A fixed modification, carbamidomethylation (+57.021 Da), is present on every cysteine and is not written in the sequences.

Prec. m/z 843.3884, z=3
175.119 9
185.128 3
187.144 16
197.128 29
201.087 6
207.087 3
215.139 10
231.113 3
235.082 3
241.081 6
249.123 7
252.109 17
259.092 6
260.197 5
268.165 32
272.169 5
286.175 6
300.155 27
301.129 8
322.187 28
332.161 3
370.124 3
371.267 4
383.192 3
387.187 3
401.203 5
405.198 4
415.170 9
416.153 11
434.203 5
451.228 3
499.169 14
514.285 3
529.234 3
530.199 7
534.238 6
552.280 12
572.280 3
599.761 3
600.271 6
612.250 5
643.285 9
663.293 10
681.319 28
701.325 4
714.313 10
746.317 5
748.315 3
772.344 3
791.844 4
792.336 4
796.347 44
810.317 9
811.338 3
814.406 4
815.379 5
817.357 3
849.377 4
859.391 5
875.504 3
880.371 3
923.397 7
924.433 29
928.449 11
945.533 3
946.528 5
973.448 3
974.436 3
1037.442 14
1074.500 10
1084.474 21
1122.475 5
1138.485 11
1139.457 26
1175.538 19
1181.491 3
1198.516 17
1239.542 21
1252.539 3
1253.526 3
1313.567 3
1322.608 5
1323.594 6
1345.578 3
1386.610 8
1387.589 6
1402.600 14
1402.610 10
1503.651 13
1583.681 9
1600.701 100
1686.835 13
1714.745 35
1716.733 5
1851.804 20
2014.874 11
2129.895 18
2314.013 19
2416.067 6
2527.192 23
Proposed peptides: {"LTALDYHNPTGFNCKDETEFR": "99%"}
Modifications: only the fixed ones; Chemical formula: C110H162N30O37S; Calculated mass: 2527.1438 Da; Bond coverage: 19 of 20; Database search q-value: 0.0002; Measured neutral mass: 2527.143 Da; Residues the ladder does not order: L1-T2
Fragment assignments:
175.119	y1
322.187	y2
451.228	y3
552.280	y4
681.319	y5
796.347	y6
924.433	y7
1084.474	y8
1198.516	y9
599.761	y9^2
1345.578	y10
1402.610	y11
1503.651	y12
1600.701	y13
1714.745	y14
1851.804	y15
2014.874	y16
2129.895	y17
2314.013	y19
215.139	b2
286.175	b3
514.285	b5
814.406	b7
928.449	b8
434.203	y3-NH3
332.161	y5-H2O^2
1181.491	y9-NH3
1583.681	y13-NH3
791.844	y13-H2O^2
792.336	y13-NH3^2
197.128	b2-H2O
268.165	b3-H2O
187.144	a2
185.128	int AL
252.109	int HN
300.155	int ALD
301.129	int YH
401.203	int TALD
415.170	int YHN
416.153	int DYH
530.199	int DYHN

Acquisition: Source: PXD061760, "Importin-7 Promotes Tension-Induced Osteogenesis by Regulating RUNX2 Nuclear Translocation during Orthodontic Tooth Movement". The sample was prepared from Rattus norvegicus. Sample conditions: material: bone marrow mesenchymal stem cells (lysate); pull-down: anti-IPO7 antibody; extract: immunoprecipitate. Protease for the digest: trypsin. The peptides were measured on Q Exactive. The peak lists were processed by MaxQuant, which moves fragments of known charge to their 1+ m/z.